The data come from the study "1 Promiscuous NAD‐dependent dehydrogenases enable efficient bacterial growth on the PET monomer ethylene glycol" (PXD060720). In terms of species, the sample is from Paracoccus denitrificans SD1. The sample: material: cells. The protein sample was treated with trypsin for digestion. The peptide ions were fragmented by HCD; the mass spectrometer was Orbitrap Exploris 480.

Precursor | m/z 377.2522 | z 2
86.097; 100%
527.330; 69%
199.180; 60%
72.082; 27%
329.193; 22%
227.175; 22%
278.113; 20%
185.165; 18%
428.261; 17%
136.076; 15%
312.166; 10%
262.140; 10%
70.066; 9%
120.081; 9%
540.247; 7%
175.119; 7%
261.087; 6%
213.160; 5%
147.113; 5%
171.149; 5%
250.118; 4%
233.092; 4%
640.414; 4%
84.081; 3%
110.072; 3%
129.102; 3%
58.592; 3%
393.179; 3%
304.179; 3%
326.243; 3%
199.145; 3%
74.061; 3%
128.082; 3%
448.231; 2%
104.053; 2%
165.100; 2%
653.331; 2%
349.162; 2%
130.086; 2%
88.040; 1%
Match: LIVVPGR
P(correct): 99%
Alternative assignments: none close
Modifications: none
Molecular formula: C35H64N10O8
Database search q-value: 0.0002
Observed mass: 752.490 Da
Order not shown by the fragments: P5-G6
Marked peaks: 70.066: P immonium, 72.082: V immonium, 86.097: L/I immonium, 171.149: int(VV-CO), 175.119: y1, 185.165: int(IV-CO), 199.145: int(VV), 199.180: a2, 213.160: int(IV), 227.175: b2, 312.166: y3-NH3, 326.243: b3, 329.193: y3, 428.261: y4, 527.330: y5, 640.414: y6